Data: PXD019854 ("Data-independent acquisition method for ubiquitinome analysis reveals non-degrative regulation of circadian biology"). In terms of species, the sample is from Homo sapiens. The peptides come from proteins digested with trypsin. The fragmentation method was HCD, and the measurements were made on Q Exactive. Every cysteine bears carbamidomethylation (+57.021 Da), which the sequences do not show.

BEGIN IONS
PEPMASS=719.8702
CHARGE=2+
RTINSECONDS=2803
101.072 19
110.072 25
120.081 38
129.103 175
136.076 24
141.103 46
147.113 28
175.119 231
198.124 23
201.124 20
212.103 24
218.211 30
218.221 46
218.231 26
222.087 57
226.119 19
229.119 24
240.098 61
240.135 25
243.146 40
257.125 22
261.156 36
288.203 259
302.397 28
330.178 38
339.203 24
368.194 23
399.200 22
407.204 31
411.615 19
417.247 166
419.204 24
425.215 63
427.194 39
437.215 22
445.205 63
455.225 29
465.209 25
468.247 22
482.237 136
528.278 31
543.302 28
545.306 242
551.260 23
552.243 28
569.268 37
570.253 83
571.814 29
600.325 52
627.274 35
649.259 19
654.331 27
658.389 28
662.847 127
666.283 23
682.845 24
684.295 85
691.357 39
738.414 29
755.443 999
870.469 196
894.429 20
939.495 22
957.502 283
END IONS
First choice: [Gln->pyro-Glu]-QQK[GG]SDPIQEIR - 0.99
PTMs: cyclisation to pyroglutamate on the N-terminus and a diglycine remnant of ubiquitin on K3 | Chemical formula: C60H99N19O22 | Explained intensity: 71% | Protein match: Endoplasmic reticulum resident protein 44 (ERP44, Q9BS26) | Protein positions: 138-148 | Protein's organism: Homo sapiens | Measured neutral mass: 1437.726 Da | Residues the ladder does not order: Q1-Q2
Ions assigned: 755.443 (y6); 957.502 (y8); 288.203 (y2); 545.306 (y4); 175.119 (y1); 870.469 (y7); 417.247 (y3); 482.237 (b3); 684.295 (b5); 445.205 (internal-K[GG]SD); 240.098 (b2); 222.087 (b2-H2O); 600.325 (y9^2); 427.194 (internal-K[GG]SD-H2O); 330.178 (internal-K[GG]S); 569.268 (b4); 528.278 (y4-NH3); 738.414 (y6-NH3); 552.243 (b4-NH3); 658.389 (y5); 465.209 (b3-NH3); 212.103 (a2); 339.203 (internal-PIQ); 551.260 (b4-H2O); 666.283 (b5-H2O); 939.495 (y8-H2O); 468.247 (internal-PIQE); 894.429 (b7); 101.072 (imm(Q))